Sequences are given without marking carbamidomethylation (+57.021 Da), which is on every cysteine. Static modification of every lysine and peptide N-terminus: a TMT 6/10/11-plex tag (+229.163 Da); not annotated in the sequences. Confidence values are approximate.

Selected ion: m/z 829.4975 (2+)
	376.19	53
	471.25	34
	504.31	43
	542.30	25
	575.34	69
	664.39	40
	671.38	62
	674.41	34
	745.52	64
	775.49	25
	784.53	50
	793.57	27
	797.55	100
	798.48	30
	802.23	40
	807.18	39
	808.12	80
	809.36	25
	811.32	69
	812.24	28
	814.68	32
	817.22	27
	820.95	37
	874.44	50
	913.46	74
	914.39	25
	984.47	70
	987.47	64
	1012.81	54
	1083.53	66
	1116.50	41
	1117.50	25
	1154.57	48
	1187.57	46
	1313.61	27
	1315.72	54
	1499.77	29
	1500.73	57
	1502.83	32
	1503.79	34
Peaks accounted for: 376.19: y1 +K; 504.31: y2 +Q; 575.34: y3 +A; 674.41: y4 +V; 745.52: y5 +A; 874.44: y6 +E; 987.47: y7 +L; 1116.50: y8 +E; 1187.57: y9 +A; 1315.72: y10 +Q; 471.25: b2 +LQ; 542.30: b3 +A; 671.38: b4 +E; 784.53: b5 +L; 913.46: b6 +E; 984.47: b7 +A; 1083.53: b8 +V; 1154.57: b9 +A; 914.39: b6 isotope; 1117.50: y8 isotope
Candidates, best first:
  LQAELEAVAQK (almost certain, 99%)
Mass error: -0.7 ppm
Cleavages seen: 10 of 10
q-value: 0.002
Organism: Mus musculus
Measured neutral mass: 1656.980 Da
Residues whose order the peaks leave open: none

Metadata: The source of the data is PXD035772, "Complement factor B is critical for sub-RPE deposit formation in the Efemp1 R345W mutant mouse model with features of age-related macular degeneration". In terms of species, the sample is from Mus musculus. Proteins were cut into peptides with trypsin. Instrument: Orbitrap Fusion Lumos, CID. MS2 resolution: low (0.5 m/z tolerance).